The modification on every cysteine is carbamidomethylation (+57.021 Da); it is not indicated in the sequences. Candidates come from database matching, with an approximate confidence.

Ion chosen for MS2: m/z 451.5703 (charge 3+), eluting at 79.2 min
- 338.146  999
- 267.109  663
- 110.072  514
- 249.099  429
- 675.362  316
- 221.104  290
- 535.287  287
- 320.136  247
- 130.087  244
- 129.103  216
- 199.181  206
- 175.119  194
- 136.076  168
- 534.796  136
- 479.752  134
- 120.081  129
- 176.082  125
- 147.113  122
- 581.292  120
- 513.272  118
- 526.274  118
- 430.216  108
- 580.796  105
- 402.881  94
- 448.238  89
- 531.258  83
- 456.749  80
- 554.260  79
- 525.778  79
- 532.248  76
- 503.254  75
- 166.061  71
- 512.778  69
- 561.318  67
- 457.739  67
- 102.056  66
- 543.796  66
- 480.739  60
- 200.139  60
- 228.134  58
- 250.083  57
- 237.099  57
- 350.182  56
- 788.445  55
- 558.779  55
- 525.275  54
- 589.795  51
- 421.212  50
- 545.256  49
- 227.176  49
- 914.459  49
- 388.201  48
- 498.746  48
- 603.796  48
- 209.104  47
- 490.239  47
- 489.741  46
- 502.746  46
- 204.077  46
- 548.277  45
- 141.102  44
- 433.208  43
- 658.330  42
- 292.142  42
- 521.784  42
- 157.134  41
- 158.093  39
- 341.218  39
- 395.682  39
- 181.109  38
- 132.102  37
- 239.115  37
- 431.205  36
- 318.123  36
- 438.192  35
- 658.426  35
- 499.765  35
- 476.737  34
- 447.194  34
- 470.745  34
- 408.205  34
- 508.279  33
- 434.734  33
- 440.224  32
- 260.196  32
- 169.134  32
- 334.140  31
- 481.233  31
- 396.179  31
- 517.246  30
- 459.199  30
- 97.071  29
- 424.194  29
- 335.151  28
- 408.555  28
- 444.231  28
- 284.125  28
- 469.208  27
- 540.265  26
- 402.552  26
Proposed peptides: none found

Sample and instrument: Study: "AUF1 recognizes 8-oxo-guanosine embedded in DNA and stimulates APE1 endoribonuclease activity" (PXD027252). Origin (species): Homo sapiens. Protease used: trypsin. Precursors were fragmented using HCD; instrument: Q Exactive.